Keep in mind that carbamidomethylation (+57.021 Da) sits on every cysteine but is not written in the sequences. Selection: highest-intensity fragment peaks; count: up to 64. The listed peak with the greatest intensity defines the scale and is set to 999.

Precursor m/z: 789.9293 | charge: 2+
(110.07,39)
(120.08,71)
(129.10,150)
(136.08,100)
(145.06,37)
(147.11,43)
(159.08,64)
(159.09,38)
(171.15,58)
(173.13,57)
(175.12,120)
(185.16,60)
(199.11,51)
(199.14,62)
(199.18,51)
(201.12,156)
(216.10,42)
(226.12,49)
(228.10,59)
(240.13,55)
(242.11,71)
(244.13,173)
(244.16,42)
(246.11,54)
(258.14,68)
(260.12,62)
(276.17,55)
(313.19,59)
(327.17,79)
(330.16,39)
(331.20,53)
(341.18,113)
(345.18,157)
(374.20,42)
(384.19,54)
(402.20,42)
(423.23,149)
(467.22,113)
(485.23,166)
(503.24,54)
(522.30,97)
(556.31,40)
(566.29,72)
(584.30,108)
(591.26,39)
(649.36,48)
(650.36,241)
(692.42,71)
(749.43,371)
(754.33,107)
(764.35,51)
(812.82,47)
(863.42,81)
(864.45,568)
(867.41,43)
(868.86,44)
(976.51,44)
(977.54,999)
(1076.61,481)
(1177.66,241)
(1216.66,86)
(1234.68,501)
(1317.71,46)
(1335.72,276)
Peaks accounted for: {"imm. F": 120.08, "int GT": 159.08, "int TV-CO": 173.13, "y1": 175.12, "int TV": 201.12, "int GTV-H2O": 240.13, "int GTV": 258.14, "y2": 276.17, "y3": 423.23, "y4": 522.30, "y5": 650.36, "y6": 749.43, "y7": 864.45, "y8": 977.54, "y9": 1076.61, "y10": 1177.66, "y11-H2O": 1216.66, "y11": 1234.68}
Candidates, best first:
1. GMRGTVIDVQVFTR - 0.90
Molecular formula: C68H115N21O20S | Mass error: +5.9 ppm | Share of listed intensity explained: 57% | Bond coverage: 11 of 13 | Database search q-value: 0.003 | Observed mass: 1577.844 Da

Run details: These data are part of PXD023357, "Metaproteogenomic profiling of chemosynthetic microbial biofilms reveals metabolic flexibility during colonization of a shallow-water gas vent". Cleaved with trypsin.